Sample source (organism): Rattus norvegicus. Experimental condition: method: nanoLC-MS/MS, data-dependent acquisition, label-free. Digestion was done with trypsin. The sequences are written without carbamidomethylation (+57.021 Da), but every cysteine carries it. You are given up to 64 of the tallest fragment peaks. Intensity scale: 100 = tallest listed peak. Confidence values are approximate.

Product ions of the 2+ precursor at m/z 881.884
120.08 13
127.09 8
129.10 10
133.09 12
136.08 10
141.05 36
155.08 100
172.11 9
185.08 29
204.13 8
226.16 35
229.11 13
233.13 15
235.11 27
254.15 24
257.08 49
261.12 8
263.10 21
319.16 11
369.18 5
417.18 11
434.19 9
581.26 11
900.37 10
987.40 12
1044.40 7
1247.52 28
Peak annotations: 1247.52: y11, 235.11: a2, 254.15: int(PGV), 263.10: b2, 120.08: Imm-F, 987.40: y9, 417.18: b4, 319.16: y3, 581.26: y5, 136.08: Imm-Y, 129.10: y1-H2O, 900.37: y8, 434.19: y4, 204.13: y2
Hits:
  DFPGVPYSGFDFN[+0.9840]DGK: 99%
Mods: deamidation on N13
Formula: C82H107N17O27
Bond coverage: 9 of 15
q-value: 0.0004
Observed mass: 1761.753 Da
Order not shown by the fragments: D1-F2, P3-G4, P6-Y7, G9-D11, G15-K16